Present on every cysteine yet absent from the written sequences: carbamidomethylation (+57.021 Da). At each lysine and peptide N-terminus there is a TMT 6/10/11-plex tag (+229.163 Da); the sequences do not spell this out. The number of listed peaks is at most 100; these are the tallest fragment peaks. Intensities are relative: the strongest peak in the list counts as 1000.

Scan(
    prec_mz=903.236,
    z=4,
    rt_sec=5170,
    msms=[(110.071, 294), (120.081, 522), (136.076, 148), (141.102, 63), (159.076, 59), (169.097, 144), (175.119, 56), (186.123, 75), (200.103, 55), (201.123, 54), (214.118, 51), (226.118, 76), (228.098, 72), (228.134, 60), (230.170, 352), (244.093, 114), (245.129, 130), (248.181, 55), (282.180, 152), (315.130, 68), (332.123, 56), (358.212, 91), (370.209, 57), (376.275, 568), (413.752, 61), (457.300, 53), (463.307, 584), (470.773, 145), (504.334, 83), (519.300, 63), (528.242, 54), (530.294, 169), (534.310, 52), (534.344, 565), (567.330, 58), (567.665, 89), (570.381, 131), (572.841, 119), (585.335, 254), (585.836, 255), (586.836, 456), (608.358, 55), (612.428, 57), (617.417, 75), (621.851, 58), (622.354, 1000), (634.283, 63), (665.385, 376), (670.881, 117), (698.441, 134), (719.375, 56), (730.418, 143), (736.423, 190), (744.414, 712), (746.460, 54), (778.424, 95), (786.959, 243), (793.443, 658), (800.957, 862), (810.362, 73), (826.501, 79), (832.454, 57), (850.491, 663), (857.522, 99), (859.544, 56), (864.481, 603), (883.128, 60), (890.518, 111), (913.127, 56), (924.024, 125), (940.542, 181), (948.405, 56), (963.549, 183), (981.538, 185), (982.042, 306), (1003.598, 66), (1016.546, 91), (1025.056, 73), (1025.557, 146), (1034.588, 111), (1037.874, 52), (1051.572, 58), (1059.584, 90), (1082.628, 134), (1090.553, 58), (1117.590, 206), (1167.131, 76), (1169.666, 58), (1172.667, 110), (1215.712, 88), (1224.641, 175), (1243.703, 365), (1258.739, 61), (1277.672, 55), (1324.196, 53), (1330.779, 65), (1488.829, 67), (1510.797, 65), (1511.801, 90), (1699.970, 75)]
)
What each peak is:
376.275 y1 +K
463.307 y2 +S
534.344 y3 +A
665.385 y4 +M
736.423 y5 +A
793.443 y6 +G
864.481 y7 +A
963.549 y8 +V
1034.588 y9 +A
1277.672 y11 +DQ
832.454 b5
1059.584 b8 +LGG
530.294 b8²⁺
1172.667 b9 +L
586.836 b9²⁺
1243.703 b10 +A
622.354 b10²⁺
670.881 b11²⁺ +P
744.414 b12²⁺ +F
800.957 b13²⁺ +I
1699.970 b14 +V
850.491 b14²⁺
924.024 b15²⁺ +F
981.538 b16²⁺ +D
1025.056 b17²⁺ +S
1117.590 b19²⁺ +AN
1167.131 b20²⁺ +V
1224.641 b21²⁺ +D
1324.196 b23²⁺ +QA
1016.546 b17-NH3²⁺
1051.572 b18-H2O²⁺
1215.712 a10
141.102 int AP-CO
159.076 int SA
169.097 int AP
186.123 int NV-CO
200.103 int QA
214.118 int NV
228.134 int LGG
244.093 int DQ
245.129 int PF
282.180 int LAP
315.130 int DQA
358.212 int PFI
370.209 int QAVA
719.375 int PFIVFD
120.081 imm F
230.170 tag ion
982.042 b16²⁺+i
1025.557 b17²⁺+i
Peptide: RVSMELGGLAPFIVFDSANVDQAVAGAMASK (confidence 0.99)
PTMs: only the fixed ones
Theoretical neutral mass: 3608.9101 Da
Explained intensity: 72%
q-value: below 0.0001
Protein: Succinate-semialdehyde dehydrogenase, mitochondrial (Aldh5a1, Q8BWF0)
Location: 290-320
Taxon: Mus musculus
Precursor neutral mass: 3608.915 Da
Further peaks fit a co-eluting peptide: QVIQQNPALLPALLQQLGQENPQLLQQISR, charge 4, m/z 902.77; its peaks: y1 175.119, b2 457.300, b3 570.381, b4 698.441, b5 826.501, y7 857.522, b6 940.542, y9 1082.628, y13 1510.797

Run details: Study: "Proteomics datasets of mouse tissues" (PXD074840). Derived from Mus musculus. The sample: strain: C57BL/6N; sex: male and female mixed in TMT set. Proteins were cut into peptides with trypsin. Which instrument and fragmentation? Orbitrap Exploris 240 and HCD.